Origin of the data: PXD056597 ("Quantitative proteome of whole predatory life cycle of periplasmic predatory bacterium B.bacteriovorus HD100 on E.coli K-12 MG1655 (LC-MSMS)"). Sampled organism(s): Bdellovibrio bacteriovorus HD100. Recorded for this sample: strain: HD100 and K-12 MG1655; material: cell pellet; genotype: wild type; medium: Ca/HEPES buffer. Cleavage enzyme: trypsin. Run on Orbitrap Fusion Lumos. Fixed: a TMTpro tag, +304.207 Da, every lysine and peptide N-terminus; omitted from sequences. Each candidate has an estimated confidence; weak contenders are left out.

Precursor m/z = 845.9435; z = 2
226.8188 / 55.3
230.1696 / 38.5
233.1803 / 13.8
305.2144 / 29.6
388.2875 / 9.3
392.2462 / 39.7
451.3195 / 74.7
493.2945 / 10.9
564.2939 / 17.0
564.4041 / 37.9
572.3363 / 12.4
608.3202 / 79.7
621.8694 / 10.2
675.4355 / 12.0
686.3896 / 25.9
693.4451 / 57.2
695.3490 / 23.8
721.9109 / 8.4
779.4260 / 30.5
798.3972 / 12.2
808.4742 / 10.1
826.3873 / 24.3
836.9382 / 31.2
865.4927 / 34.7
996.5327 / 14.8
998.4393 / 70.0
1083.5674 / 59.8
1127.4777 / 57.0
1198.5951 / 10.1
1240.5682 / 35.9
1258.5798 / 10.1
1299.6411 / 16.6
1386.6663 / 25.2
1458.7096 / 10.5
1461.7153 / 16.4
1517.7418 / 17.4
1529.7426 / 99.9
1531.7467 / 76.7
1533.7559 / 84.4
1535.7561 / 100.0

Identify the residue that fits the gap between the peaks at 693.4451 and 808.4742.
The separation is 115.0291, consistent with aspartate (D) at residue mass 115.0269.

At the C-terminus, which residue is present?
K (lysine).

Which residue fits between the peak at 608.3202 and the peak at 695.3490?
Here the gap is 87.0288, a match for serine (S) with its residue mass of 87.0320.

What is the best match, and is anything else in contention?
STDSMGDELK
Estimated probability: 99%

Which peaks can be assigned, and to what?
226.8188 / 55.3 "unknown"
230.1696 / 38.5 "unknown"
233.1803 / 13.8 "unknown"
305.2144 / 29.6 "cleaved tag"
388.2875 / 9.3 "unknown"
392.2462 / 39.7 "b1"
451.3195 / 74.7 "y1"
493.2945 / 10.9 "b2"
564.2939 / 17.0 "unknown"
564.4041 / 37.9 "y2"
572.3363 / 12.4 "unknown"
608.3202 / 79.7 "b3"
621.8694 / 10.2 "unknown"
675.4355 / 12.0 "y3-H2O"
686.3896 / 25.9 "unknown"
693.4451 / 57.2 "y3"
695.3490 / 23.8 "b4"
721.9109 / 8.4 "unknown"
779.4260 / 30.5 "unknown"
798.3972 / 12.2 "a5"
808.4742 / 10.1 "y4"
826.3873 / 24.3 "b5"
836.9382 / 31.2 "precursor-H2O^2"
865.4927 / 34.7 "y5"
996.5327 / 14.8 "y6"
998.4393 / 70.0 "b7"
1083.5674 / 59.8 "y7"
1127.4777 / 57.0 "b8"
1198.5951 / 10.1 "y8"
1240.5682 / 35.9 "b9"
1258.5798 / 10.1 "unknown"
1299.6411 / 16.6 "y9"
1386.6663 / 25.2 "unknown"
1458.7096 / 10.5 "unknown"
1461.7153 / 16.4 "unknown"
1517.7418 / 17.4 "unknown"
1529.7426 / 99.9 "unknown"
1531.7467 / 76.7 "unknown"
1533.7559 / 84.4 "unknown"
1535.7561 / 100.0 "unknown"

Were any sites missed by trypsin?
There are none.

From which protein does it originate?
Putative sec-independent protein translocase protein (tatB, Q6MGQ8), residues 42 to 51.

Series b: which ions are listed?
b1, b2, b3, b4, b5, b7, b8 and b9.